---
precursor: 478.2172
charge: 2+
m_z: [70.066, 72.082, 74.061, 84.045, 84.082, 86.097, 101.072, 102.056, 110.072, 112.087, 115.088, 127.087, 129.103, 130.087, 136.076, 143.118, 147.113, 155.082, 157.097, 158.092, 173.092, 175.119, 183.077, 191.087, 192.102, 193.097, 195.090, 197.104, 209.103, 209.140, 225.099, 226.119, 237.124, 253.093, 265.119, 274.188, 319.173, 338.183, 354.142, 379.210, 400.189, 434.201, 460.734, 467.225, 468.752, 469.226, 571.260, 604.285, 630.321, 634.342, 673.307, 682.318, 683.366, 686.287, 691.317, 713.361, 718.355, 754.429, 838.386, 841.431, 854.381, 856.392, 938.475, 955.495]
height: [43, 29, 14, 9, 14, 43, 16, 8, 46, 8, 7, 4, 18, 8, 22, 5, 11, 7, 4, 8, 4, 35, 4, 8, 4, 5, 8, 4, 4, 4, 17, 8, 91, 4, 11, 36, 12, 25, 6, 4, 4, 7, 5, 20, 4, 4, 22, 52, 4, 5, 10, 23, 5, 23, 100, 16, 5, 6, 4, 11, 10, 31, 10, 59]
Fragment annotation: y1 at 175.12; y2 at 338.18; y3 at 467.23; y4 at 604.29; y5 at 691.32; y6 at 854.38; b2 at 265.12; y1-17 at 158.09; y5-18 at 673.31; a1 at 74.06; a2 at 237.12; internal-SH-28 at 197.10; internal-SH at 225.10; internal-SHE at 354.14; imm E-18 at 84.05; imm E at 102.06; imm H at 110.07; imm R-17 at 112.09; imm Y at 136.08
Leading candidate: TYSHEYR, probability 99%
Formula: C42H58N12O14; Calculated monoisotopic mass: 954.4195 Da; Error: +0.3 ppm; Explained intensity: 47%

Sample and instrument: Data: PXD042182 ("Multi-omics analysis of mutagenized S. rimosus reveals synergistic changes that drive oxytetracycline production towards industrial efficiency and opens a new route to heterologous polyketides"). The sample under study is from Streptomyces rimosus subsp. rimosus. Sample conditions: material: cells. The protease used was trypsin. The mass spectrometer used for acquisition was Q Exactive HF. Peaks come from MaxQuant's processed lists, in which most multiply charged fragments are given as 1+.